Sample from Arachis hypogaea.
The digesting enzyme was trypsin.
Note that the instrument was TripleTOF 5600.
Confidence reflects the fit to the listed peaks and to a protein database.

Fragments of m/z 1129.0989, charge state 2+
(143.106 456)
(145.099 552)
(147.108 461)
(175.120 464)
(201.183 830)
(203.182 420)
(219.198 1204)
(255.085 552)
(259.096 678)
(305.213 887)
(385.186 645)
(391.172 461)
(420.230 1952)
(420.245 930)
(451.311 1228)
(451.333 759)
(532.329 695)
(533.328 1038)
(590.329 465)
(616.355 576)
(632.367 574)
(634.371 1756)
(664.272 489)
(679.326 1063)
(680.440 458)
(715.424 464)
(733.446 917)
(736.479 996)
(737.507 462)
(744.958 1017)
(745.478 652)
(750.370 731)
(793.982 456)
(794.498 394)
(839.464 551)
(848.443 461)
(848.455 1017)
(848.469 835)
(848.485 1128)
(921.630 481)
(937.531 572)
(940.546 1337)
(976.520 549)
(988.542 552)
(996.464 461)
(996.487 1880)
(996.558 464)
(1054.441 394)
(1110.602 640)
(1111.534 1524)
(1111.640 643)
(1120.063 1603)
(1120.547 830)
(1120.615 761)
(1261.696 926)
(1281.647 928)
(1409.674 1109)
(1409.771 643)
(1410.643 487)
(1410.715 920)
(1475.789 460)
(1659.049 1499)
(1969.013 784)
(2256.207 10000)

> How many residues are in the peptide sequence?
Its length is 18 residues.

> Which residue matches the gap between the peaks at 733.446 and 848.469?
Observed 115.023, residue mass 115.027, matched to aspartate (D).

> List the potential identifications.
[iTRAQ8plex]-DLTVDQGLDFVATMNSAR (confidence 99%)

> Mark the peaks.
175.120 y1, 305.213 whole tag, 420.245 b1, 533.328 b2, 616.355 b3-H2O, 634.371 b3, 679.326 y6, 715.424 b4-H2O, 733.446 b4, 750.370 y7, 848.469 b5, 976.520 b6, 996.487 y9, 1111.534 y10, 1120.063 precursor-H2O(2+), 1120.547 precursor-NH3(2+), 1281.647 y12, 1409.674 y13

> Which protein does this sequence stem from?
Delta(3,5)-Delta(2,4)-dienoyl-CoA isomerase (Ahy_A09g041696, A0A445BDI0), residues 231 to 248 (shared; other genes: 1).